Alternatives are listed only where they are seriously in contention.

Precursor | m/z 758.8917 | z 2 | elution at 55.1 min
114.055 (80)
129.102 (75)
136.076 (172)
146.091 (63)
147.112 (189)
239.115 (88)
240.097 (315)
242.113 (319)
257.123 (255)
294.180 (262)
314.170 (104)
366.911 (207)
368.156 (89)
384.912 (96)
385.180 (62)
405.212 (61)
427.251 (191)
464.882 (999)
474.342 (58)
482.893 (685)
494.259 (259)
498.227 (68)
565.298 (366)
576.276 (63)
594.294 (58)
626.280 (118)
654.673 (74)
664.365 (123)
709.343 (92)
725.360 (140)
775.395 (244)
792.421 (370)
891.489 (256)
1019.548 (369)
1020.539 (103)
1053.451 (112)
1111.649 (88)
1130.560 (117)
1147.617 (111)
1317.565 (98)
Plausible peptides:
#1 (+42.01)-AQQQQVQVAAEFK - very strong, 99%
Molecular formula: C66H105N19O22
Precursor error: +0.5 ppm
Cleavages seen: 11 of 12
Species: Paramecium tetraurelia
Neutral mass: 1515.769 Da
Order taken from the database: A10-E11
Identified fragments:
114.06 b_1
129.10 y_1-H2O
147.11 y_1
242.11 b_2
257.12 int QQ
294.18 y_2
385.18 int QQQ
405.21 y_3-H2O
494.26 y_4
498.23 b_4
565.30 y_5
626.28 b_5
664.37 y_6
725.36 b_6
775.40 y_7-NH3
792.42 y_7
891.49 y_8
1019.55 y_9
1147.62 y_10

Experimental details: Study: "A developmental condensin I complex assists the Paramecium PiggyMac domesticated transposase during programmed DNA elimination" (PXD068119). The sample originates from Paramecium tetraurelia. Enzyme used for proteolysis: trypsin. MS instrument: timsTOF Pro 2.